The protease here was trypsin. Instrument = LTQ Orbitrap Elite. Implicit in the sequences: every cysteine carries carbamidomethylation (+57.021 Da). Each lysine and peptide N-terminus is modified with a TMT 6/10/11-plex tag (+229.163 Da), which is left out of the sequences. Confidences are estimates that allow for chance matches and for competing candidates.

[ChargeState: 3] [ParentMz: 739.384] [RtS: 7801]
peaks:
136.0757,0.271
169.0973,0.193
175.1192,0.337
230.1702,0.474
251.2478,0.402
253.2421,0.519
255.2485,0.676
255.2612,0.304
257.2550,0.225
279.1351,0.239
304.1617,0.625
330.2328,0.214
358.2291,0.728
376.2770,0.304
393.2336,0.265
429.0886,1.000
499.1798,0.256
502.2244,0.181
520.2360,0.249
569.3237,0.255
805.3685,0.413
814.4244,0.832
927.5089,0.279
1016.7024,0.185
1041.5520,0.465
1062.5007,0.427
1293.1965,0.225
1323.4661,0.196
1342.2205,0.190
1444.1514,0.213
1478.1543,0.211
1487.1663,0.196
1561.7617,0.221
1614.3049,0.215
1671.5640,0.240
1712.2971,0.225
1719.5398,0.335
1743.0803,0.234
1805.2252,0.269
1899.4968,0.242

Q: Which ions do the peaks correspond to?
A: y1 (175.1192), cleaved tag (230.1702), y2 (304.1617), a1 (330.2328), b1 (358.2291), y4-H2O (502.2244), y4 (520.2360), b3 (569.3237), y7 (805.3685), b6 (814.4244), b7 (927.5089), b8 (1041.5520), y10 (1062.5007)

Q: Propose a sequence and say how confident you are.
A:
1. QPNTSGLNIGSLGLDTDER (99%)

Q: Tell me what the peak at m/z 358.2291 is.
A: The signal at m/z 358.2291 is annotated b1: the first residue (Q), charge 1+.

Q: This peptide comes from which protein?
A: Glutathione reductase (A0A3Q2DLQ3), residues 303 to 321.

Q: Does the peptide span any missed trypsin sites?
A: Zero missed sites.

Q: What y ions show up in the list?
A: y1, y2, y4, y7 and y10.